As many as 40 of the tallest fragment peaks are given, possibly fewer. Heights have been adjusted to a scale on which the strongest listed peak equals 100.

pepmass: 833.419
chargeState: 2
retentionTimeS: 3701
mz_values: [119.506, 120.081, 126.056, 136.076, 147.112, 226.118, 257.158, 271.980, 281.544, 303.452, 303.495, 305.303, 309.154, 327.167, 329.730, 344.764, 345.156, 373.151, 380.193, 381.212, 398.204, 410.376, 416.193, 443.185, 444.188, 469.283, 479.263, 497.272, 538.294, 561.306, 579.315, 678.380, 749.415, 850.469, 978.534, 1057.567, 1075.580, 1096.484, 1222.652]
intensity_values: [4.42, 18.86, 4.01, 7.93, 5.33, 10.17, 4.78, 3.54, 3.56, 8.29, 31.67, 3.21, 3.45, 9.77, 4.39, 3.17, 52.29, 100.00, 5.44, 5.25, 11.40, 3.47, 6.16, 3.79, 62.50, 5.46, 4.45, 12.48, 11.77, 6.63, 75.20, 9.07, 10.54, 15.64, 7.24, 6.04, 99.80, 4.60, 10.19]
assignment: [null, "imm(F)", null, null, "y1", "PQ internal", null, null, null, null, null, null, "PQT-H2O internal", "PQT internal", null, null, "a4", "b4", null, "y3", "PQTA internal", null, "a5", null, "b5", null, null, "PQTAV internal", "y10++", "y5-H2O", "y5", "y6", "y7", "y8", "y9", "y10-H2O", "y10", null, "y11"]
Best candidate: (pyro)-QGGFAFPQTAVPTSFK (confidence 99%)
Modified residues: cyclisation to pyroglutamate on the N-terminus
Matched intensity: 84%
Bonds covered: 10 of 15
Protein's organism: Drosophila melanogaster
Neutral mass: 1664.823 Da
Order not fixed by the main ion series: Q1-F4, P12-T13, S14-F15

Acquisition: The sample derives from Drosophila melanogaster. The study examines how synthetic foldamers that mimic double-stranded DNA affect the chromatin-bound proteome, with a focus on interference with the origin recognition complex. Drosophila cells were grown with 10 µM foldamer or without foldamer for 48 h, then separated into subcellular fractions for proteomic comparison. Experimental condition: material: cultured cells; medium: Schneider's Drosophila medium; time: 48 h. Digestion enzyme: trypsin. Instrument and fragmentation method: Q Exactive HF, HCD.